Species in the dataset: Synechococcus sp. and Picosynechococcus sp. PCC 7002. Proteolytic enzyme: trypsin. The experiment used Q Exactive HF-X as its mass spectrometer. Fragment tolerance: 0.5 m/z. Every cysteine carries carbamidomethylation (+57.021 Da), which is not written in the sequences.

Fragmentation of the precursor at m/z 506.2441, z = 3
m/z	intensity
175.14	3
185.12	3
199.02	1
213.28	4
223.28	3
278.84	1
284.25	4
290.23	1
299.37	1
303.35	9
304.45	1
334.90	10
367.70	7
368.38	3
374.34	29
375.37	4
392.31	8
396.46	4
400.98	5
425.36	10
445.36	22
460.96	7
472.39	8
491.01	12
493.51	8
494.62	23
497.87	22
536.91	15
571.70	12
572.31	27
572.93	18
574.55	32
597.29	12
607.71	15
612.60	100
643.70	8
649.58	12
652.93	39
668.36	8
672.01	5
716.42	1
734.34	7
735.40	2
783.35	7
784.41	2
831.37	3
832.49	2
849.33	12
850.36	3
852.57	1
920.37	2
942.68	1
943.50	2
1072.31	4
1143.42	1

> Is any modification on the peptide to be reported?
No, none.

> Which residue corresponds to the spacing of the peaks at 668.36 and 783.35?
The separation is 114.99, consistent with aspartate (D) at residue mass 115.03.

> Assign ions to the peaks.
175.14 y1+, 185.12 a2+, 213.28 b2+, 223.28 y4++, 284.25 b3+, 303.35 y2+, 334.90 b7++, 367.70 y6++, 374.34 y3+, 375.37 y3+ 13C, 392.31 b8++, 425.36 y7++, 445.36 y4+, 460.96 y8++, 472.39 b9++, 536.91 b10++, 572.31 b11++, 574.55 y5+, 597.29 b6+, 607.71 b12++, 652.93 y12++, 668.36 b7+, 672.01 b13++, 734.34 y6+, 735.40 y6+ 13C, 783.35 b8+, 784.41 b8+ 13C, 831.37 y7-H2O+, 832.49 y7-H2O+ 13C, 849.33 y7+, 850.36 y7+ 13C, 920.37 y8+, 943.50 b9+

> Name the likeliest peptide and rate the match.
IVAANQADCEAAQR
Match probability: 99%

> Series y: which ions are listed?
y1, y2, y3, y4, y5, y6, y7, y8 and y12.

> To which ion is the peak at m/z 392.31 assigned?
The m/z 392.31 peak is b8++, meaning the first 8 residues (IVAANQAD), charge 2+.

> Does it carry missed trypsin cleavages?
The peptide contains none.